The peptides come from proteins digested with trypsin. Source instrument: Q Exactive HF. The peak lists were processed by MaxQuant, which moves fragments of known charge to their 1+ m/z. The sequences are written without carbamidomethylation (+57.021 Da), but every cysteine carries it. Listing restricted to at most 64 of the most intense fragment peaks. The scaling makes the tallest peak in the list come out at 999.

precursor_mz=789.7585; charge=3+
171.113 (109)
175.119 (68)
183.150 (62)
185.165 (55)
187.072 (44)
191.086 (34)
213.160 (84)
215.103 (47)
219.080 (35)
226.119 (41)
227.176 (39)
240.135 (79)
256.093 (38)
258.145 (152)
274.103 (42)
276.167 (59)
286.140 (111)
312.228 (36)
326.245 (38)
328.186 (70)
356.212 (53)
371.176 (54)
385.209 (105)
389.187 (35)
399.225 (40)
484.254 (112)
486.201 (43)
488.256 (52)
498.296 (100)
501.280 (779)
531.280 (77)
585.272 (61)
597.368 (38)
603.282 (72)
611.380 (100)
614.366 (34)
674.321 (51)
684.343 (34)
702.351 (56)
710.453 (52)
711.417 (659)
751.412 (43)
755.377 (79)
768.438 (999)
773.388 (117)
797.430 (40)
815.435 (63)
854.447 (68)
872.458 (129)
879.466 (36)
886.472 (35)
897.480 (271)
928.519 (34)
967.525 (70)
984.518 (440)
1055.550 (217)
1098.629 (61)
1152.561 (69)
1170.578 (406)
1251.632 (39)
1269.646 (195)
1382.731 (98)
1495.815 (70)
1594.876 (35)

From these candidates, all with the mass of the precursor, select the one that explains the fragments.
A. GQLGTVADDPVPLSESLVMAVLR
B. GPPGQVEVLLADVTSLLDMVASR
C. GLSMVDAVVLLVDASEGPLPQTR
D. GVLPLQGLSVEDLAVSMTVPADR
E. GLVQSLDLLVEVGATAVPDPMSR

C: GLSMVDAVVLLVDASEGPLPQTR.

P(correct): 99%
What each peak is:
171.113: b2
175.119: y1
185.165: internal VL-CO
187.072: internal DA
191.086: internal SM-CO
213.160: internal VL
215.103: internal VD
219.080: internal SM
226.119: internal PQ
227.176: internal LL
240.135: b3-H2O
256.093: internal DAS-H2O
258.145: b3
274.103: internal DAS
276.167: y2
286.140: internal VDA
312.228: internal VVL
326.245: internal VLL
328.186: internal LVD
356.212: y6 2+
371.176: b4-H2O
385.209: internal VDAV
389.187: b4
399.225: internal LVDA
484.254: y4-NH3
488.256: b5
501.280: y4
585.272: b6-H2O
603.282: b6
614.366: y5
674.321: b7
711.417: y6
751.412: y7-NH3
755.377: b8-H2O
768.438: y7
773.388: b8
854.447: b9-H2O
872.458: b9
879.466: y8-H2O
897.480: y8
967.525: b10-H2O
984.518: y9
1055.550: y10
1098.629: b11
1152.561: y11-H2O
1170.578: y11
1251.632: y12-H2O
1269.646: y12
1382.731: y13
1495.815: y14
1594.876: y15